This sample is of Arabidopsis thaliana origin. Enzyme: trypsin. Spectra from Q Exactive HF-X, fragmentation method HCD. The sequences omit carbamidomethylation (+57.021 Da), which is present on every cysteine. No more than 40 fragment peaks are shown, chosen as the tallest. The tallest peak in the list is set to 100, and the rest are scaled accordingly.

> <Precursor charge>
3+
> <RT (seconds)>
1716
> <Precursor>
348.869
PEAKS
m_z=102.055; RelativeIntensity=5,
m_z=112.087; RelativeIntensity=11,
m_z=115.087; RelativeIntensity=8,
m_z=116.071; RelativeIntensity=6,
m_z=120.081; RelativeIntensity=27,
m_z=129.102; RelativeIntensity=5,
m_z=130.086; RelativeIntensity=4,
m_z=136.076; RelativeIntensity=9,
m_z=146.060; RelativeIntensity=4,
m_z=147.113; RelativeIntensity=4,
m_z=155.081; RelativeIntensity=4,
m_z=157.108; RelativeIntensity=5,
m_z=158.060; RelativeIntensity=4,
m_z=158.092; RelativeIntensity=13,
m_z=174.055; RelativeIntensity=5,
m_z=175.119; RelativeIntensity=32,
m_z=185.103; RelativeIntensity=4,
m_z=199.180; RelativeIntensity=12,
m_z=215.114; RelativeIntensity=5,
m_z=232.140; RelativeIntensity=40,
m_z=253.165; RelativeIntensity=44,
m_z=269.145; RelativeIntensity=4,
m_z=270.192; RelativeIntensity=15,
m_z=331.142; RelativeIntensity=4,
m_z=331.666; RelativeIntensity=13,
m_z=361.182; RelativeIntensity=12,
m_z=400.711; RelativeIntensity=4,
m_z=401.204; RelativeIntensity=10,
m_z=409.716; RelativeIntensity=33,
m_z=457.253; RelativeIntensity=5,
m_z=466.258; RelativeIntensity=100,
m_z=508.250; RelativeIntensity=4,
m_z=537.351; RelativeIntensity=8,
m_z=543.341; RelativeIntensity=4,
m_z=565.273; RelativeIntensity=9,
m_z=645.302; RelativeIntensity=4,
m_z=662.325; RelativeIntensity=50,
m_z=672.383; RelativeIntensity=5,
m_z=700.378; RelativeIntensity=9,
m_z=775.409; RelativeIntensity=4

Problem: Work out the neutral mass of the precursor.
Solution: The value is 1043.585 Da, the product of (m/z − 1.00728) and 3.

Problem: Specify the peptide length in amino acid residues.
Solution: 9 residues.

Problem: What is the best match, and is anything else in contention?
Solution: LLRPGFEGR (confident, 99%)

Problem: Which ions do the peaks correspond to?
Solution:
102.06	imm(E)
112.09	imm(R-NH3)
120.08	imm(F)
155.08	internal PG
157.11	y1-H2O
158.09	y1-NH3
175.12	y1
199.18	a2
215.11	y2-NH3
232.14	y2
270.19	internal LR
331.67	y6++
361.18	y3
400.71	y7-H2O++
401.20	y7-NH3++
409.72	y7++
457.25	y8-H2O++
466.26	y8++
508.25	y4
537.35	b5
565.27	y5
645.30	y6-NH3
662.33	y6

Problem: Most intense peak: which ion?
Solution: Ion: y8++. m/z: 466.258. Corresponds to the last 8 residues (LRPGFEGR), charge 2+.